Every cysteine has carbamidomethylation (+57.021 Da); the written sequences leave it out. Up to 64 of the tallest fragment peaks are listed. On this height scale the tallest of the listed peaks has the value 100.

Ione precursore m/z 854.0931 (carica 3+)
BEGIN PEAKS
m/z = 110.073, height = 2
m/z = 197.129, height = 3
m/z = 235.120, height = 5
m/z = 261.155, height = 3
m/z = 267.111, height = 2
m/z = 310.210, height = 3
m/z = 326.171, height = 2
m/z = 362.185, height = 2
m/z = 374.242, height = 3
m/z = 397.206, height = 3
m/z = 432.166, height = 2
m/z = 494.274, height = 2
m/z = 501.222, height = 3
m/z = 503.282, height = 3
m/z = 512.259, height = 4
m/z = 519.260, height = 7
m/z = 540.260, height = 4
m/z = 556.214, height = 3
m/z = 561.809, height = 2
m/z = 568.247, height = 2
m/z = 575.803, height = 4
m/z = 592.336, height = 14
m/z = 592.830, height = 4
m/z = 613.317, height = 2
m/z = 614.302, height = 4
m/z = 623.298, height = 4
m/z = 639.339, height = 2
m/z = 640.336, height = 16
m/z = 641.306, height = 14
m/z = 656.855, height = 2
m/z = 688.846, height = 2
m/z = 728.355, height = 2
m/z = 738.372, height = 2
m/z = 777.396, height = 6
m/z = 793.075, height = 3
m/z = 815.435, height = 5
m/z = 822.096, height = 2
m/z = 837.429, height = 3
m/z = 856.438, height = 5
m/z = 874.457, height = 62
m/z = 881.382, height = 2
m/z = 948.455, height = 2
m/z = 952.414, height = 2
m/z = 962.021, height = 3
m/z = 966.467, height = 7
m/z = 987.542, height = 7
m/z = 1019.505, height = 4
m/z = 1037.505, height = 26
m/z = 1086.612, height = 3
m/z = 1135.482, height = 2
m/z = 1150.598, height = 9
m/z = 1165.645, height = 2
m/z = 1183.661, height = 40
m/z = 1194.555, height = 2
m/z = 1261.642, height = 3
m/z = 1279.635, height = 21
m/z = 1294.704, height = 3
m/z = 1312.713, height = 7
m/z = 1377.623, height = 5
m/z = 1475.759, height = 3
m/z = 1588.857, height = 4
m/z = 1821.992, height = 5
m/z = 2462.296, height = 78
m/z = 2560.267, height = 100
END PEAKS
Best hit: LS(ph)GYHTPVEAIEPVIPHHELGGK
Chance of being right: 98%
Modifications: phosphorylation on S2 | Precursor mass error: +2.0 ppm | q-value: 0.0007 | Precursor neutral mass: 2559.257 Da | Stretches of unproven order: L1-H5, P7-A10, G21-K23
Peak annotations:
BEGIN PEAKS
m/z = 110.073, height = 2, label = immonium H
m/z = 197.129, height = 3, label = internal-PV
m/z = 235.120, height = 5, label = internal-PH
m/z = 261.155, height = 3, label = y(3)
m/z = 267.111, height = 2, label = internal-HE
m/z = 310.210, height = 3, label = none
m/z = 326.171, height = 2, label = internal-PVE
m/z = 362.185, height = 2, label = none
m/z = 374.242, height = 3, label = y(4)
m/z = 397.206, height = 3, label = internal-PVEA
m/z = 432.166, height = 2, label = none
m/z = 494.274, height = 2, label = y(9)^2
m/z = 501.222, height = 3, label = internal-PHHE
m/z = 503.282, height = 3, label = y(5)
m/z = 512.259, height = 4, label = none
m/z = 519.260, height = 7, label = b(10)-H3PO4^2
m/z = 540.260, height = 4, label = b(5)-H3PO4
m/z = 556.214, height = 3, label = none
m/z = 561.809, height = 2, label = none
m/z = 568.247, height = 2, label = b(10)^2
m/z = 575.803, height = 4, label = b(11)-H3PO4^2
m/z = 592.336, height = 14, label = y(11)^2
m/z = 592.830, height = 4, label = none
m/z = 613.317, height = 2, label = none
m/z = 614.302, height = 4, label = internal-PHHEL
m/z = 623.298, height = 4, label = none
m/z = 639.339, height = 2, label = internal-PVEAIE
m/z = 640.336, height = 16, label = y(6)
m/z = 641.306, height = 14, label = b(6)-H3PO4
m/z = 656.855, height = 2, label = y(12)^2
m/z = 688.846, height = 2, label = b(13)-H3PO4^2
m/z = 728.355, height = 2, label = none
m/z = 738.372, height = 2, label = b(14)-H3PO4^2
m/z = 777.396, height = 6, label = y(7)
m/z = 793.075, height = 3, label = none
m/z = 815.435, height = 5, label = none
m/z = 822.096, height = 2, label = none
m/z = 837.429, height = 3, label = b(8)-H3PO4
m/z = 856.438, height = 5, label = y(8)-H2O
m/z = 874.457, height = 62, label = y(8)
m/z = 881.382, height = 2, label = none
m/z = 948.455, height = 2, label = none
m/z = 952.414, height = 2, label = none
m/z = 962.021, height = 3, label = y(18)^2
m/z = 966.467, height = 7, label = b(9)-H3PO4
m/z = 987.542, height = 7, label = y(9)
m/z = 1019.505, height = 4, label = none
m/z = 1037.505, height = 26, label = b(10)-H3PO4
m/z = 1086.612, height = 3, label = y(10)
m/z = 1135.482, height = 2, label = b(10)
m/z = 1150.598, height = 9, label = b(11)-H3PO4
m/z = 1165.645, height = 2, label = y(11)-H2O
m/z = 1183.661, height = 40, label = y(11)
m/z = 1194.555, height = 2, label = none
m/z = 1261.642, height = 3, label = none
m/z = 1279.635, height = 21, label = b(12)-H3PO4
m/z = 1294.704, height = 3, label = y(12)-H2O
m/z = 1312.713, height = 7, label = y(12)
m/z = 1377.623, height = 5, label = b(12)
m/z = 1475.759, height = 3, label = b(14)-H3PO4
m/z = 1588.857, height = 4, label = b(15)-H3PO4
m/z = 1821.992, height = 5, label = y(17)
m/z = 2462.296, height = 78, label = none
m/z = 2560.267, height = 100, label = prec
END PEAKS

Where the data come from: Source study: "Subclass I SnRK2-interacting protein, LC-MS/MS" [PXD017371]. Source species: Arabidopsis thaliana. Sample details: material: seedlings, GFP immunoprecipitate; extract: anti-GFP co-immunoprecipitation. Enzyme: trypsin. The instrument used was TripleTOF 5600.